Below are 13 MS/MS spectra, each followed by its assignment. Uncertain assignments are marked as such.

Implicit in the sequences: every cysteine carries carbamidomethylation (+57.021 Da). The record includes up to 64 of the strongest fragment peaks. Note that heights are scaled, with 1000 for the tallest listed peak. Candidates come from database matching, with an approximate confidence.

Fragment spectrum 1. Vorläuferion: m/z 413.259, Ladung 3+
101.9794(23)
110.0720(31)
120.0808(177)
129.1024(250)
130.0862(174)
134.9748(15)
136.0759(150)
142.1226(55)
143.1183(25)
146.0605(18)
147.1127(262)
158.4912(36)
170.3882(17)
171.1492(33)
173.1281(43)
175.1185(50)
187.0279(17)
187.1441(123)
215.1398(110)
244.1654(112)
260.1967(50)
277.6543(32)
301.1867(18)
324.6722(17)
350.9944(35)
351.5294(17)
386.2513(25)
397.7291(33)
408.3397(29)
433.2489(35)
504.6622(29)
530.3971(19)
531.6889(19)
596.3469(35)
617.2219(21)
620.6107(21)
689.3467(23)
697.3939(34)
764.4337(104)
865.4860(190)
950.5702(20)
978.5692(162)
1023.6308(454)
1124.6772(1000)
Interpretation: ITGTARPLPAIK (90%)
Calculated mass: 1236.7554 Da
Intensity explained: 66%
From protein: Putative pre-16S rRNA nuclease (yqgF, Q8XCV0)
Residues: 23-34
Explained peaks: 1124.68 (y11), 1023.63 (y10), 147.11 (y1), 129.10 (y1-H2O), 130.09 (y1-NH3), 978.57 (b10), 187.14 (a2), 244.17 (a3), 215.14 (b2), 260.20 (y2), 697.39 (b7)

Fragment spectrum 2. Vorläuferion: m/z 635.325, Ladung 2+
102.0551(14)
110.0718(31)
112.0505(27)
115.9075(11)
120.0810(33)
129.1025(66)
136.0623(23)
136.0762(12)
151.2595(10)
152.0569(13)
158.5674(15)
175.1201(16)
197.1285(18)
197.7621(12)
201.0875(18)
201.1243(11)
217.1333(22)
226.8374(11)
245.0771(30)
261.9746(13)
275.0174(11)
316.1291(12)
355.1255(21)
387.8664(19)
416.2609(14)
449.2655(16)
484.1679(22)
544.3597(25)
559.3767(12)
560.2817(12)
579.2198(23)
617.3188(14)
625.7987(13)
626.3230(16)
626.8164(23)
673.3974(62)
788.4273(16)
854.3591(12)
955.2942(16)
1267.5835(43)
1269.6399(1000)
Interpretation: [Gln->pyro-Glu]-QQDEIEKQLR (90%)
Calculated mass: 1268.6361 Da
Intensity explained: 68%
From protein: tRNA uridine 5-carboxymethylaminomethyl modification enzyme MnmG (mnmG, Q8XAY0)
Residues: 555-564
Explained peaks: 1269.64 (p), 673.40 (y5), 544.36 (y4), 626.82 (p-NH3++), 484.17 (b4), 355.13 (b3), 175.12 (y1), 449.27 (y7-H2O++), 626.32 (p-H2O++), 102.06 (immonium E), 416.26 (y3)

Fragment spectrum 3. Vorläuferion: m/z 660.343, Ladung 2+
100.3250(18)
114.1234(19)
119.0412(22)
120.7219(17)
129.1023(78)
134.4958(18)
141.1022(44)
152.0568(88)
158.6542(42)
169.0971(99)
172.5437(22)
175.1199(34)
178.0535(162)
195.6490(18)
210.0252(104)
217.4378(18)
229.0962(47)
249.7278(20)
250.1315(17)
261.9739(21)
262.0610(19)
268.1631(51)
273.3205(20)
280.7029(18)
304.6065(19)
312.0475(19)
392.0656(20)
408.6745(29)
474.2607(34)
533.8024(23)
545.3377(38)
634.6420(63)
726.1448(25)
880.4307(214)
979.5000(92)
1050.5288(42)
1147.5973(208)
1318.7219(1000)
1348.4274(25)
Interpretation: ATPAVGFAMGLER (99%)
Calculated mass: 1318.6704 Da
Intensity explained: 24%
From protein: Histidine--tRNA ligase (hisS, P60908)
Residues: 299-311
Explained peaks: 880.43 (y8), 1147.60 (y11), 979.50 (y9), 268.16 (internal PAV), 1050.53 (y10), 175.12 (y1), 474.26 (y4)

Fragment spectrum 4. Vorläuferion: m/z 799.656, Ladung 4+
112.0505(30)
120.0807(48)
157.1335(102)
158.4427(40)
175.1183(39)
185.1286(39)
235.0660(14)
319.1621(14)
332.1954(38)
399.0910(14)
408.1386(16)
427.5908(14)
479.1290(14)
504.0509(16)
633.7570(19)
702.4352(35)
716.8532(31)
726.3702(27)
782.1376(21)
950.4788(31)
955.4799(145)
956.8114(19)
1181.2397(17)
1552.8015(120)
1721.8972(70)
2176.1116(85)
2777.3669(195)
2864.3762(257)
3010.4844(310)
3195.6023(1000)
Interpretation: ALFSGGEETKPTEQPAPKAEAKPERQQDR (60%) or anything else (40%)
Explained peaks: 3195.60 (p), 2864.38 (y26), 2777.37 (y25), 955.48 (y26+++), 1552.80 (y13), 157.13 (a2), 2176.11 (y19), 120.08 (immonium F), 185.13 (b2), 175.12 (y1), 332.20 (b3), 716.85 (y26++++)

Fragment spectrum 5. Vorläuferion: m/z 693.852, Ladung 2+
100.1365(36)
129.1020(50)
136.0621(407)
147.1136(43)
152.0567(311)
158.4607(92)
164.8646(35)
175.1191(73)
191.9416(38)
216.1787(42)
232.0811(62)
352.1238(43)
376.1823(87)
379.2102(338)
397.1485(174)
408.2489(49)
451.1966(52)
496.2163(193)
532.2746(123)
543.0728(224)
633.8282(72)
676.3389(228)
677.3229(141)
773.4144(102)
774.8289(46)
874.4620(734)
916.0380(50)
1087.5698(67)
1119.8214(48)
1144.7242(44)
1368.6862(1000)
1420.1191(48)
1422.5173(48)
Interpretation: QGNNVTLQGVNDK (99%)
Calculated mass: 1385.6899 Da
Intensity explained: 31%
From protein: Intermembrane phospholipid transport system binding protein MlaB (mlaB, P64602)
Residues: 68-80
Explained peaks: 874.46 (y8), 496.22 (b5-NH3), 397.15 (b4-NH3), 532.27 (y5), 773.41 (y7), 376.18 (y3), 1087.57 (y10), 129.10 (y1-H2O), 147.11 (y1)

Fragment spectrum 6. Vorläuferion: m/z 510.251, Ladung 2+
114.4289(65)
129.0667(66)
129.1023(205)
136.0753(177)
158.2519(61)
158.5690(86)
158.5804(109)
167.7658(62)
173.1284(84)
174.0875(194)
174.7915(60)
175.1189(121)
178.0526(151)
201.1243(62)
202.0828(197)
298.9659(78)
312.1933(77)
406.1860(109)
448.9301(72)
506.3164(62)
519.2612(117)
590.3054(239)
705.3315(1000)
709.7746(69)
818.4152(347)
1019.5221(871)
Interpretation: NSLDALCAR (99%)
Calculated mass: 1018.4866 Da
Intensity explained: 52%
From protein: DNA polymerase III subunit epsilon (dnaQ, P03007)
Residues: 143-151
Explained peaks: 705.33 (y6), 818.42 (y7), 590.31 (y5), 202.08 (b2), 174.09 (a2), 175.12 (y1), 519.26 (y4), 406.19 (y3), 173.13 (internal SL-CO), 201.12 (internal SL)

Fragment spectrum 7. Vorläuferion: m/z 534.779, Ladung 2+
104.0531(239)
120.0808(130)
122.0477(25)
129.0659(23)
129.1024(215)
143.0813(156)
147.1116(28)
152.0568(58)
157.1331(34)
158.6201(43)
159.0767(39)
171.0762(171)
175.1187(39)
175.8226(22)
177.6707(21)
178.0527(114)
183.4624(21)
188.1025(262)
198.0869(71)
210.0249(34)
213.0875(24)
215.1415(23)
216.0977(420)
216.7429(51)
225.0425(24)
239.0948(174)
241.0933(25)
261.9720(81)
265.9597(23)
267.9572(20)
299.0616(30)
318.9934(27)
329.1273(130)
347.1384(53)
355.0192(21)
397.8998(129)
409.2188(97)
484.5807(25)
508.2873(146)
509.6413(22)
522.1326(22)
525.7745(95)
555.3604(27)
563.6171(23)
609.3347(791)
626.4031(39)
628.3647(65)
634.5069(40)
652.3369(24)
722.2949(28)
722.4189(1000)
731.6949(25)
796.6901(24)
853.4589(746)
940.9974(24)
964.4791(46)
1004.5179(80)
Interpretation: NTMLTVFSR (99%)
Calculated mass: 1067.5434 Da
Intensity explained: 66%
From protein: Phosphoethanolamine transferase EptC (eptC, P0CB39)
Residues: 337-345
Explained peaks: 722.42 (y6), 609.33 (y5), 853.46 (y7), 216.10 (b2), 188.10 (a2), 104.05 (immonium M), 508.29 (y4), 120.08 (immonium F), 329.13 (b3-H2O), 409.22 (y3), 525.77 (p-H2O++), 198.09 (b2-H2O), 347.14 (b3), 175.12 (y1)

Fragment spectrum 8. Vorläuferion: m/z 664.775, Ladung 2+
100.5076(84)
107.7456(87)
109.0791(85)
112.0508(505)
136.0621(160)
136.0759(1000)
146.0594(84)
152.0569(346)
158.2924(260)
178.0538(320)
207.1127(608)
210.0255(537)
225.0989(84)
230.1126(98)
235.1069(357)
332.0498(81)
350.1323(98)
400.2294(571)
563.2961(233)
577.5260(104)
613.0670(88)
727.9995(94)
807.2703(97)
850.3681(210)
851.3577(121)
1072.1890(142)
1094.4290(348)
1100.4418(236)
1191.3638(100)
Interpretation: YADEGDDYPQR (99%)
Calculated mass: 1327.5317 Da
Intensity explained: 48%
From protein: Ferrochelatase (hemH, Q8XD39)
Residues: 200-210
Explained peaks: 136.08 (immonium Y), 207.11 (a2), 400.23 (y3), 235.11 (b2), 1094.43 (y9), 563.30 (y4), 850.37 (y7), 350.13 (b3)

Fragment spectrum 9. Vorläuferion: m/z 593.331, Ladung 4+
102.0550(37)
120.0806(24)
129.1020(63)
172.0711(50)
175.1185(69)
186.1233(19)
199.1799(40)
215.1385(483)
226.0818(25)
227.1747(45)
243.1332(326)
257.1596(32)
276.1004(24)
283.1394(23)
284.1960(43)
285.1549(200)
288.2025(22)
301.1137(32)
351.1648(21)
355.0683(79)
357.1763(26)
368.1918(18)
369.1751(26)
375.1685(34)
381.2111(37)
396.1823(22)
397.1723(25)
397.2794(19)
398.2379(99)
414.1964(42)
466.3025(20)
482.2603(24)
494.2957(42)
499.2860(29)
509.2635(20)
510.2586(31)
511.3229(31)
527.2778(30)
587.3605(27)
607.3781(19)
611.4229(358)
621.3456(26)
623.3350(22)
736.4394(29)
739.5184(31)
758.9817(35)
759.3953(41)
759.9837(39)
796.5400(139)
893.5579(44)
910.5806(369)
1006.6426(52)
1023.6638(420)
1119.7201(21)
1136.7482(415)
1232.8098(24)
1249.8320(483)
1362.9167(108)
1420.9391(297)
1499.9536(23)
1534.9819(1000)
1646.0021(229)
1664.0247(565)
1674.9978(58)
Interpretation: M[Oxidation]QVILLDKVANLGSLGDQVNVK (60%) or anything else (40%)
Explained peaks: 129.10 (y1-H2O), 759.40 (y7), 375.17 (b3), 621.35 (b11++), 276.10 (b2)

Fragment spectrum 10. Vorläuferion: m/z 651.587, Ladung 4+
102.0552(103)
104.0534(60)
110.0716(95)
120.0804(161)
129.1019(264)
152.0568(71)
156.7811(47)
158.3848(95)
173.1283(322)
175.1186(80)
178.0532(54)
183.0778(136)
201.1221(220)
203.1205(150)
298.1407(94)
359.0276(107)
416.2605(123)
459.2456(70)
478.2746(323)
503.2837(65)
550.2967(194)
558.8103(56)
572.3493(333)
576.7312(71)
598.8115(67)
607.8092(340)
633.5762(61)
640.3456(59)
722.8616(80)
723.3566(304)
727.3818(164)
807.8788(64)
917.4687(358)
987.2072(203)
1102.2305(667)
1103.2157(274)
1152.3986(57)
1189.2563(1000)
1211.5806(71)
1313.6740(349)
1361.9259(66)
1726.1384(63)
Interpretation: IAHGVPVGGELEMVDGTTLSHSLAGR (90%)
Calculated mass: 2602.3173 Da
Intensity explained: 34%
From protein: Recombination protein RecR (recR, P0A7H8)
Residues: 171-196
Explained peaks: 917.47 (b10), 1313.67 (y13), 607.81 (y12++), 478.27 (b5), 550.30 (y11++), 727.38 (y7), 416.26 (y4), 102.06 (immonium E), 110.07 (immonium H), 175.12 (y1), 722.86 (y14++), 459.25 (b10++), 598.81 (y12-H2O++), 503.28 (y5), 104.05 (immonium M), 640.35 (y6)

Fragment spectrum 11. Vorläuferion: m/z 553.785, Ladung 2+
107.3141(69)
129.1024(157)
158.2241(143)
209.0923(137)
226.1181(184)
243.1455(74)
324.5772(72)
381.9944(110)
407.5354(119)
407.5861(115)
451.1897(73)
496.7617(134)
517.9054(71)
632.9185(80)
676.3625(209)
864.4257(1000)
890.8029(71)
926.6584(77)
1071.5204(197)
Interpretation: NKGMTETVAR (90%)
Calculated mass: 1105.5550 Da
Intensity explained: 52%
From protein: Phosphate acetyltransferase (pta, P0A9M8)
Residues: 478-487
Explained peaks: 864.43 (y8), 676.36 (y6), 226.12 (b2-NH3), 496.76 (y9++), 243.15 (b2)

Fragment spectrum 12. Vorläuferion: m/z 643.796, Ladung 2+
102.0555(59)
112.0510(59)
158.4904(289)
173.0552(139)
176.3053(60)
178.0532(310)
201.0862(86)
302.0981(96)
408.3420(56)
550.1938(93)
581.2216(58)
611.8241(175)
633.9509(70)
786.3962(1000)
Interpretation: GDEAQPNEEGLK (90%)
Calculated mass: 1285.5786 Da
Intensity explained: 56%
From protein: 6-phospho-beta-glucosidase BglA (bglA, Q46829)
Residues: 101-112
Explained peaks: 786.40 (y7), 173.06 (b2), 302.10 (b3), 201.09 (internal EA), 102.06 (immonium E), 581.22 (b6-NH3)

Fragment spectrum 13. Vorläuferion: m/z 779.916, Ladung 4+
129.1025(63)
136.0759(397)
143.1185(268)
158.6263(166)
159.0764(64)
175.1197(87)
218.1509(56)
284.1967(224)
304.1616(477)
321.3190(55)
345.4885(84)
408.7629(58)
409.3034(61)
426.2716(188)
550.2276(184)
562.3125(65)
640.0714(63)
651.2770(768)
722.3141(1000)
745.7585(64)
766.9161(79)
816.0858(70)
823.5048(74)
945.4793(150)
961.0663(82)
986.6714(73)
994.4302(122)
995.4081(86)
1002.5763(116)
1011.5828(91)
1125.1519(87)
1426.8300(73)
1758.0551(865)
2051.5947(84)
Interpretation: GIIAALGPDGKPSRIVVIYTTGSQATMDER (90%)
Calculated mass: 3115.6336 Da
Intensity explained: 75%
From protein: Beta-lactamase (blaTEM-1, Q4AE67)
Residues: 242-271
Explained peaks: 722.31 (y6), 1758.06 (b18), 651.28 (y5), 304.16 (y2), 136.08 (immonium Y), 143.12 (a2), 284.20 (b3), 426.27 (b5), 550.23 (y4), 994.43 (y9), 1011.58 (b20++), 175.12 (y1), 961.07 (b19++), 159.08 (internal TG)

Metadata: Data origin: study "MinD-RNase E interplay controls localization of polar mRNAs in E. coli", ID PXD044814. The biological source of the sample is Escherichia coli. Proteins were cut into peptides with trypsin. Analysis was carried out on Q Exactive Plus. Peaks come from MaxQuant's processed lists, in which most multiply charged fragments are given as 1+.